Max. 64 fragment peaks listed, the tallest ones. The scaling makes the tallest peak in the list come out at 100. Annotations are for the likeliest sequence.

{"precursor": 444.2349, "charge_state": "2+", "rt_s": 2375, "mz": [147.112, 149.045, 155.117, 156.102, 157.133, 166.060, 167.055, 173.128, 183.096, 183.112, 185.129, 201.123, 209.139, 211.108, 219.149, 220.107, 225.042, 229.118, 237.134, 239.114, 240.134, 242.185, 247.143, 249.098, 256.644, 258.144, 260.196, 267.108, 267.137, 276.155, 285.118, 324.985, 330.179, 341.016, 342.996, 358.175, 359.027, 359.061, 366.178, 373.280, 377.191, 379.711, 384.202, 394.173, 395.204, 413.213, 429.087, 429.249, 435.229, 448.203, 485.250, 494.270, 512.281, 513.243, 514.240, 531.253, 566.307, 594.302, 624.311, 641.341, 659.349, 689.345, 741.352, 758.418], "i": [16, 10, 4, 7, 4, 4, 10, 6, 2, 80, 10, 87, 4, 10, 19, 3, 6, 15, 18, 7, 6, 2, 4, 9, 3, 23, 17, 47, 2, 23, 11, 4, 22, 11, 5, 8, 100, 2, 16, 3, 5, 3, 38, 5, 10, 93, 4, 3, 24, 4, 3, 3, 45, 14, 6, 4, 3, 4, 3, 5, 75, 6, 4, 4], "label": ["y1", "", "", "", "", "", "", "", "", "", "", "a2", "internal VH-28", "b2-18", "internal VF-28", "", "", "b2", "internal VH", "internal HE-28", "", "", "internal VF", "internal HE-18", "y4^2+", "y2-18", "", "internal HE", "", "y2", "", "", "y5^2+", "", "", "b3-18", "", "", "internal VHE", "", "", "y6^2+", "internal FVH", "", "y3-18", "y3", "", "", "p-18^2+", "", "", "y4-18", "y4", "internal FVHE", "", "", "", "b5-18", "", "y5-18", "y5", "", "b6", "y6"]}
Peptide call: EVFVHEK
Certainty: 0.99
Not ruled out: none found
Monoisotopic mass: 886.4549 Da | Precursor error: +0.4 ppm | Share of listed intensity explained: 65% | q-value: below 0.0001 | Source protein: diguanylate cyclase (B9G79_11600, A0A1Z3N9L6) | Protein positions: 309-315 | Organism: Bdellovibrio bacteriovorus | Residues the ladder does not order: none

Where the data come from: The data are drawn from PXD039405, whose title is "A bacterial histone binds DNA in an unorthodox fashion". Conditions of this sample: organism: Bdellovibrio bacteriovorus; material: cells; extract: whole cell extract; method: Q Exactive, HCD, 120 min gradient. Proteins were proteolysed with trypsin. Fragmentation was done with HCD.